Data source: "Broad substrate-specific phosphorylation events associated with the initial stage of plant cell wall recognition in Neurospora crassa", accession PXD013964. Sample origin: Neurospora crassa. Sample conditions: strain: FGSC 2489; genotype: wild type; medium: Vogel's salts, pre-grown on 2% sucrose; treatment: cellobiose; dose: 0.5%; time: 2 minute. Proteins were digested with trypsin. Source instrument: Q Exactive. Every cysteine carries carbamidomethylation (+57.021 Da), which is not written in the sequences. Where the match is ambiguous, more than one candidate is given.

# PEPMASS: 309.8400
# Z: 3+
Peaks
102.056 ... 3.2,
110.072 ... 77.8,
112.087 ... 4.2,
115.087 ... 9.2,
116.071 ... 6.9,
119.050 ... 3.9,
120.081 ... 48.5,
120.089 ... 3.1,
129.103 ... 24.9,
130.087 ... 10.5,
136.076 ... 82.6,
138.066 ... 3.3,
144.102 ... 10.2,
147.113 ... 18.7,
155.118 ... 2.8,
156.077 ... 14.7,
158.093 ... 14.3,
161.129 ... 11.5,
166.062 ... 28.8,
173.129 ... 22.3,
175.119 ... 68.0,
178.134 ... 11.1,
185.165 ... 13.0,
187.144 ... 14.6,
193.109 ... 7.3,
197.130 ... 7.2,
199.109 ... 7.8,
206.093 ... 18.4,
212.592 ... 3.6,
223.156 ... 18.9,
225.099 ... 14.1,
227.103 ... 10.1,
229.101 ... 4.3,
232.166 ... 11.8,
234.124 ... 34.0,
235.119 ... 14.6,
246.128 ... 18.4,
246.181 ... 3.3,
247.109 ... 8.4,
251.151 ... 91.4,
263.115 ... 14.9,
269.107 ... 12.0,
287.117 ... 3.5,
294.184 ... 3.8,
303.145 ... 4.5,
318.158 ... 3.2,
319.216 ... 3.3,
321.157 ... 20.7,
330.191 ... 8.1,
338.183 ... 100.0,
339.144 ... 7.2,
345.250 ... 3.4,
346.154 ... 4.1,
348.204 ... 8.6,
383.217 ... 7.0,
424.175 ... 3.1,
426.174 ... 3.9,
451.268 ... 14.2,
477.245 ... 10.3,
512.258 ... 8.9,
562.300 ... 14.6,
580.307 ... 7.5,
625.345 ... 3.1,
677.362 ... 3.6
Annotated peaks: immonium E (102.056); immonium H (110.072); immonium R-NH3 (112.087); immonium Y (136.076); y1-NH3+ (158.093); y1+ (175.119); int(PE-CO) (199.109); a2+ (223.156); int(PE) (227.103); int(HP) (235.119); b2+ (251.151); y2-NH3+ (321.157); b3-H2O+ (330.191); y2+ (338.183); b3+ (348.204); y3+ (451.268); b4+ (477.245); y4-H2O+ (562.300); y4+ (580.307); y5+ (677.362)
Leading candidate: LHPELYR
How sure: 0.99
Modifications: none | Calculated mass: 926.4974 Da | Precursor mass error: +0.8 ppm | Explained intensity: 55% | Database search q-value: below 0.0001 | Protein: Fimbrin (fim, Q7RVP7) | Protein's organism: Neurospora crassa | Neutral mass: 926.498 Da | Order taken from the database: L1-H2